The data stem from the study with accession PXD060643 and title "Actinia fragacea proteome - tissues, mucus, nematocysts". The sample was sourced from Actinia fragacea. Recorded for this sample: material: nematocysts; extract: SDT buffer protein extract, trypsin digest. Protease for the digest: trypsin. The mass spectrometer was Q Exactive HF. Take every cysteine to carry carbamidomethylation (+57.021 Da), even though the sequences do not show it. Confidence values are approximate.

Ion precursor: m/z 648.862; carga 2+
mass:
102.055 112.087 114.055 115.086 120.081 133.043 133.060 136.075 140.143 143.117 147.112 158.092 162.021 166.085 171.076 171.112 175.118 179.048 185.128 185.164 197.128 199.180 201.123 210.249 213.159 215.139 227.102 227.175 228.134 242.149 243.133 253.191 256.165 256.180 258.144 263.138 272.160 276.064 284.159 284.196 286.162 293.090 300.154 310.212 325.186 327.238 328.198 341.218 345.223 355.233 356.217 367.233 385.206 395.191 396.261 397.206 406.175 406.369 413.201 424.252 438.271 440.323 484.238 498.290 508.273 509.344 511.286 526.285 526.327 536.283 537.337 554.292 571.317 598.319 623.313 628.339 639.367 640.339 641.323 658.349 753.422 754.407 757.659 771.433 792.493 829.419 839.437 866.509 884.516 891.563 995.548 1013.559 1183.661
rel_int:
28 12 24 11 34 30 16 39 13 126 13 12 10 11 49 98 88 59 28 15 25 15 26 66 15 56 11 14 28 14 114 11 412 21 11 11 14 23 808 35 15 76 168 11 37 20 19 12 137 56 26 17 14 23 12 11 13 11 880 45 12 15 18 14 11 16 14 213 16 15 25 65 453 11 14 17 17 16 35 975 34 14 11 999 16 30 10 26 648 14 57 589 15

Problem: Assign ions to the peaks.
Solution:
y_7: 771.433
y_6: 658.349
b_4: 413.201
b_3: 284.159
y_8: 884.516
y_9: 1013.559
y_5: 571.317
a_3: 256.165
b_5: 526.285
int. GLE: 300.154
y_3: 345.223
int. GL-CO: 143.117
int. LE: 243.133
int. GL: 171.112
y_1: 175.118
y_5-NH3: 554.292
y_9-H2O: 995.548
int. LE-CO: 215.139
b_2: 171.076
y_6-NH3: 641.323
y_7-H2O: 753.422
E immonium: 102.055
int. LS: 201.123
y_8-H2O: 866.509
int. LEI: 356.217
b_1: 114.055
b_4-H2O: 395.191
y_3-NH3: 328.198
b_6: 639.367
p-NH3^2: 640.339
y_11: 1183.661
int. IL-CO: 199.180
a_4: 385.206
y_7-NH3: 754.407
int. IL: 227.175
a_5: 498.290
y_1-NH3: 158.092
R-NH3 immonium: 112.087
int. PE: 227.102
b_5-H2O: 508.273
int. PEGL: 397.206

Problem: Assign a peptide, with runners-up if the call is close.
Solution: [Acetyl]-AGLEILSPEGLR (99%)

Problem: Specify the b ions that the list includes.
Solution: b1, b2, b3, b4, b5 and b6.

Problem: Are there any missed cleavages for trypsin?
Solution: Zero missed sites.

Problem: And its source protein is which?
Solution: Putative exosome complex component RRP41 (LOC116304484, A0A6P8ISD4, Actinia tenebrosa), residues 2 to 13.

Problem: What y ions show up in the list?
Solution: y1, y3, y5, y6, y7, y8, y9 and y11.